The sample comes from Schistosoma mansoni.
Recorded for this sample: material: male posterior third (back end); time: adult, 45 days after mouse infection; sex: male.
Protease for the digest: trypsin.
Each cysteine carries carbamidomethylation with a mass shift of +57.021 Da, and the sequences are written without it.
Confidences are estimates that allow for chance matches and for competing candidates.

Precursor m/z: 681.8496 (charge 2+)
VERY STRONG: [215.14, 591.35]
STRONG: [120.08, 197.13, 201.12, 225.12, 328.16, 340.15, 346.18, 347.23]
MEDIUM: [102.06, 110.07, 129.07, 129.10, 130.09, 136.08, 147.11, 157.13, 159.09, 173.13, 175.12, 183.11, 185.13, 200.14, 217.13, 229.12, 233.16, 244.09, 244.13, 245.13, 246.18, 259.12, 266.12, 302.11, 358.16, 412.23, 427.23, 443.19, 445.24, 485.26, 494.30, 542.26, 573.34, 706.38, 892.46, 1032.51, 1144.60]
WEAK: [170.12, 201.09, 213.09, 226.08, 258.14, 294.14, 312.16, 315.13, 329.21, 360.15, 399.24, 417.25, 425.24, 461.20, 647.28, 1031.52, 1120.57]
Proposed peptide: ELDIWDPFTVK (75%)
Precursor neutral mass: 1361.685 Da
Matched peaks: a(1) 102.06, imm F 120.08, y(1)-H2O 129.10, y(1)-NH3 130.09, y(1) 147.11, imm W 159.09, int(TV-CO) 173.13, int(TV-H2O) 183.11, int(TV) 201.12, int(DP) 213.09, a(2) 215.14, int(PF-CO) 217.13, b(2)-H2O 225.12, int(LD) 229.12, int(PF) 245.13, y(2) 246.18, int(WD) 302.11, int(PFT-H2O) 328.16, y(3)-H2O 329.21, b(3)-H2O 340.15, int(PFT) 346.18, y(3) 347.23, b(3) 358.16, int(DPF) 360.15, int(PFTV) 445.24, int(DPFT) 461.20, y(4) 494.30, y(5)-H2O 573.34, y(5) 591.35, y(6) 706.38, y(7) 892.46, y(9) 1120.57